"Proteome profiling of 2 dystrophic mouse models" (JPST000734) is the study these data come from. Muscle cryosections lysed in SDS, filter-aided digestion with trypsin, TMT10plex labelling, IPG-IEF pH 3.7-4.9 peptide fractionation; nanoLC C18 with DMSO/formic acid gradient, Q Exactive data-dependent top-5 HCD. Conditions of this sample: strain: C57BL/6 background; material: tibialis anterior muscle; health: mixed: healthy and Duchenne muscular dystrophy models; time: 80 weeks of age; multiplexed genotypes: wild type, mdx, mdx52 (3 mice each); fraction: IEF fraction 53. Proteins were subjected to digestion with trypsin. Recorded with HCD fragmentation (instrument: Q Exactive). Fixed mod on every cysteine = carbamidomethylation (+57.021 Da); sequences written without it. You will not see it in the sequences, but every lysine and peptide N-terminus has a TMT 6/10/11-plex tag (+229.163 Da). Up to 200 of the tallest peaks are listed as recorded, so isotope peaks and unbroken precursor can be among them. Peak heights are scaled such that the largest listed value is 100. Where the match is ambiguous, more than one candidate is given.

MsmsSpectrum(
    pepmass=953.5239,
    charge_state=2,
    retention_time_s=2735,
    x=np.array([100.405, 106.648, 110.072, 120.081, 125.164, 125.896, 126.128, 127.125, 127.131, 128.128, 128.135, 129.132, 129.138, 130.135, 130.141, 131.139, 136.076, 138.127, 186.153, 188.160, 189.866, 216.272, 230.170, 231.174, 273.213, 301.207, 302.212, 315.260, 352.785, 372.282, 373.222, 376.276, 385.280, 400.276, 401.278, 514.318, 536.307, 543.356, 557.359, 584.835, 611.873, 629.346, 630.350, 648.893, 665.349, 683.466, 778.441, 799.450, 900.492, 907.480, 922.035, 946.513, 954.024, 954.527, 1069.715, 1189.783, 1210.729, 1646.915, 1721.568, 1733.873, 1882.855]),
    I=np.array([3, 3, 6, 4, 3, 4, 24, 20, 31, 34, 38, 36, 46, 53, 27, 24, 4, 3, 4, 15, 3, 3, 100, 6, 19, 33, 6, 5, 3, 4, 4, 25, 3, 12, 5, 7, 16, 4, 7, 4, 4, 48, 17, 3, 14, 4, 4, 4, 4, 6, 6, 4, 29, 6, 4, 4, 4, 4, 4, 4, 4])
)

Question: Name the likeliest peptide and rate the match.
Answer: AVNDLGTVEIECK
Confidence in the match: 0.99

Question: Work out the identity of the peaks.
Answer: 126.128 reporter, 127.125 reporter, 127.131 reporter, 128.128 reporter, 128.135 reporter, 129.132 reporter, 129.138 reporter, 130.135 reporter, 130.141 reporter, 131.139 reporter, 230.170 whole tag, 231.174 whole tag isotope, 273.213 a1, 301.207 b1, 302.212 b1 isotope, 372.282 a2, 376.276 y1, 400.276 b2, 401.278 b2 isotope, 514.318 b3, 536.307 y2, 629.346 b4, 630.350 b4 isotope, 665.349 y3, 799.450 b6, 900.492 b7, 907.480 y5

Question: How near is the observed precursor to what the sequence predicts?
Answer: Calculation gives m/z 953.5214, hence an error of +2.6 ppm.

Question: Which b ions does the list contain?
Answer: b1, b2, b3, b4, b6 and b7.

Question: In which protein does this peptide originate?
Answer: Myosin-binding protein C, slow-type (Mybpc1, A0A571BEN1), residues 1090 to 1102.

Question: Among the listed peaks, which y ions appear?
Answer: y1, y2, y3 and y5.